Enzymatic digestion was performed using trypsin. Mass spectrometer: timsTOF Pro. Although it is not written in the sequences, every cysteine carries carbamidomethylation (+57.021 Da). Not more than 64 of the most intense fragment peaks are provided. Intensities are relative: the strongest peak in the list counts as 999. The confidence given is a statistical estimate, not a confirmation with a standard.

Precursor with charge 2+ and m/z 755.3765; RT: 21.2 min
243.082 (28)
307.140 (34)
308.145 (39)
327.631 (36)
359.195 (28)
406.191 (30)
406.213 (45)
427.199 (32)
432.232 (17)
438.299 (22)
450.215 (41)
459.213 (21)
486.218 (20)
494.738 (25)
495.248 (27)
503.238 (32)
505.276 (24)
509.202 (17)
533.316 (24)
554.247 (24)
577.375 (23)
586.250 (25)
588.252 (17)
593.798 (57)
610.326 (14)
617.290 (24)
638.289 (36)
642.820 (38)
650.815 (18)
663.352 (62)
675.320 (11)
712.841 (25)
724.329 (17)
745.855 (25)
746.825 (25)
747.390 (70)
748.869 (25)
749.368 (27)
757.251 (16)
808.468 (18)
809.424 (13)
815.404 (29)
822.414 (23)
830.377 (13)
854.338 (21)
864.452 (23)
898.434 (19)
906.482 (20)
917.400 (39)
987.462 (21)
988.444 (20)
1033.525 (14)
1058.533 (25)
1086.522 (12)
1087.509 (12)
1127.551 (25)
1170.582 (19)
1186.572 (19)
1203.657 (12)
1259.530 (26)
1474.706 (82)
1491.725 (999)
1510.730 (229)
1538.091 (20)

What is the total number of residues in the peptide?
The peptide is 13 residues long.

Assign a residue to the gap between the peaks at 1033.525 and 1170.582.
The observed gap, 137.057, agrees with the residue mass of histidine (H), 137.059.

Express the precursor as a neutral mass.
Multiplying (m/z − 1.00728) by 2 gives a neutral mass of 1508.738 Da.

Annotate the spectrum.
y2 at 307.140; y3 at 406.213; y4 at 505.276; y6 at 663.352; y9 at 1033.525; y10 at 1170.582; y11++ at 642.820; b9++ at 503.238; b4-H2O at 459.213; b5-H2O at 588.252; b7-NH3 at 830.377; b8-NH3 at 917.400; b9-H2O at 987.462; b9-NH3 at 988.444; b10-H2O at 1086.522; b10-NH3 at 1087.509; b11-NH3 at 1186.572; b11-NH3++ at 593.798

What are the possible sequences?
1. QPNHEQLSAVVCK: 99%

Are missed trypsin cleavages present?
No missed cleavages.